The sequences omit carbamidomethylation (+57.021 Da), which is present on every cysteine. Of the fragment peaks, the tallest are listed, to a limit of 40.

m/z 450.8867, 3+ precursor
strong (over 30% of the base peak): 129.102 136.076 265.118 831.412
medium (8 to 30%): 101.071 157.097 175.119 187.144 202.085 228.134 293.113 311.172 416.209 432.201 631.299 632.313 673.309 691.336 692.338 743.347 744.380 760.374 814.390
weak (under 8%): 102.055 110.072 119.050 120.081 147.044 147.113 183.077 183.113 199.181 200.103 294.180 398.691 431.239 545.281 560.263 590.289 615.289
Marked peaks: imm Q = 101.071 | imm E = 102.055 | imm H = 110.072 | imm F = 120.081 | y1-H2O = 129.102 | imm Y = 136.076 | y1 = 147.113 | int(GV) = 157.097 | int(AQ) = 200.103 | int(AGV) = 228.134 | a2 = 265.118 | b2 = 293.113 | y2 = 294.180 | y7 2+ = 416.209 | y3 = 431.239 | y4 = 545.281 | y5-NH3 = 615.289 | y5 = 632.313 | y6-NH3 = 743.347 | y6 = 760.374 | y7-NH3 = 814.390 | y7 = 831.412
Call: YEAGVAQSNHFK
Conf.: 0.99
Modified residues: none
Monoisotopic mass: 1349.6364 Da
Precursor error: +1.4 ppm
Cleavages seen: 8 of 11
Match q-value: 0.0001
Source protein: Perforin-like protein PLP1 (TGGT1_204130, S7UUF6)
Protein positions: 605-616
Protein's organism: Toxoplasma gondii
Measured neutral mass: 1349.638 Da
Order not fixed by the main ion series: Y1-E2, A3-V5

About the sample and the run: The specimen is from Toxoplasma gondii GT1. Experimental condition: material: tachyzoites. The protease here was trypsin. The data come from Q Exactive.